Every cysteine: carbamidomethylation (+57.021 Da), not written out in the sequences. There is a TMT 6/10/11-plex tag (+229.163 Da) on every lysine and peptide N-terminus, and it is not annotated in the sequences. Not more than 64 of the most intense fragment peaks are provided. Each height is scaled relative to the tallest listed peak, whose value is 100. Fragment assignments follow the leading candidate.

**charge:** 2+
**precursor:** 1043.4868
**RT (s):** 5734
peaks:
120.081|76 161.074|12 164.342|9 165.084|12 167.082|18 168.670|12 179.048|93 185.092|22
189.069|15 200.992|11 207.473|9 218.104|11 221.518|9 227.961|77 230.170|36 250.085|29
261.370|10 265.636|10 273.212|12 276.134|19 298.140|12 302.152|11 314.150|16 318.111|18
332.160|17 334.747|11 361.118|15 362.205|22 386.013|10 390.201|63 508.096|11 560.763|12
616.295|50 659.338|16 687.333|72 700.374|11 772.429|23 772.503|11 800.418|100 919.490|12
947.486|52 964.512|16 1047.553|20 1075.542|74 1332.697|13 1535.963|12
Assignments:
Imm-F	120.081
int GM-CO	161.074
int PS-H2O	167.082
y_1	179.048
int PS	185.092
int GM	189.069
cleaved tag	230.170
y_2	250.085
int FQ	276.134
int PEA	298.140
int LGM	302.152
int PSF-H2O	314.150
int GME	318.111
int PSF	332.160
y_3-H2O	361.118
a_1	362.205
b_1	390.201
b_3	616.295
a_4	659.338
b_4	687.333
b_5	800.418
a_6	919.490
b_6	947.486
a_7	1047.553
b_7	1075.542
Best candidate: CPEALFQPSFLGMEAC (99%)
Monoisotopic mass: 2084.9572 Da; Precursor mass error: +0.9 ppm; Backbone bonds with an ion: 8 of 15; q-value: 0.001; Cleavage: one end was not made by the enzyme; Order not shown by the fragments: P2-E3, P8-E14

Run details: The sample originates from Drosophila melanogaster. The sample: material: embryos; time: 18-24 h after egg laying; extract: anti-HA immunoprecipitation; mixed conditions: BRWD3-HA IP and Oregon-R control IP, 3 replicates each. For digestion, trypsin was used. Instrument: Orbitrap Fusion, HCD.